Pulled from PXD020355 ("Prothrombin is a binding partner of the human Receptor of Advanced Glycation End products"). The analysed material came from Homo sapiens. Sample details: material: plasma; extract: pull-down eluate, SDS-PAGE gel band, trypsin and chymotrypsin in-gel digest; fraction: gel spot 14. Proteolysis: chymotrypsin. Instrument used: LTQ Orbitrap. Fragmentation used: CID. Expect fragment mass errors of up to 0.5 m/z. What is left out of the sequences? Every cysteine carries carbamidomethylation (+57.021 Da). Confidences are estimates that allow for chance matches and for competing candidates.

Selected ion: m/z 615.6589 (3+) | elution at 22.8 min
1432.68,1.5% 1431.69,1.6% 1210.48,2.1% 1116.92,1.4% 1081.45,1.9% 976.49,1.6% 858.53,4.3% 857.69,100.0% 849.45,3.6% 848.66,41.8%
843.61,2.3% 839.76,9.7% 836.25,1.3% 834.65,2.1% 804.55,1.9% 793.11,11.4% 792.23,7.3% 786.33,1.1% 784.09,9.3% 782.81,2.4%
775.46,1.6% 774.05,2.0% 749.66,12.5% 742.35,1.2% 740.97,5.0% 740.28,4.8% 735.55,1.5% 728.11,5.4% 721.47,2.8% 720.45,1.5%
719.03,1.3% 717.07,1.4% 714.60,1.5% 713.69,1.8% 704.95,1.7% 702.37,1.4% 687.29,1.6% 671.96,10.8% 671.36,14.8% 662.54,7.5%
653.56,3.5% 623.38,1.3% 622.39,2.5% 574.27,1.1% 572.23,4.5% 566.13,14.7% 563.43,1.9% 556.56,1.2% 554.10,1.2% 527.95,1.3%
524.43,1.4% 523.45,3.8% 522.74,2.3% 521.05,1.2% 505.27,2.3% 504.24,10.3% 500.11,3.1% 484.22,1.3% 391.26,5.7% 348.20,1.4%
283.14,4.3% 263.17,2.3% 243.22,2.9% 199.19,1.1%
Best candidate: VYQIPGKPEIVDSASEL, 0.99
Modifications: none
Molecular formula: C83H133N19O28
Precursor mass error: -1.0 ppm
Bonds covered: 6 of 16
Source protein: Advanced glycosylation end product-specific receptor (AGER, Q15109)
Protein positions: 117-133
Protein's organism: Homo sapiens
Precursor neutral mass: 1843.955 Da
What each peak is:
y2-18	243.22
b2	263.17
b3	391.26
b4	504.24
b4 13C	505.27
y13^2	671.36
y14^2	728.11
b14^2	749.66
b15-18^2	784.09
y15^2	792.23
b15^2	793.11
b16-18^2	848.66
b16^2	857.69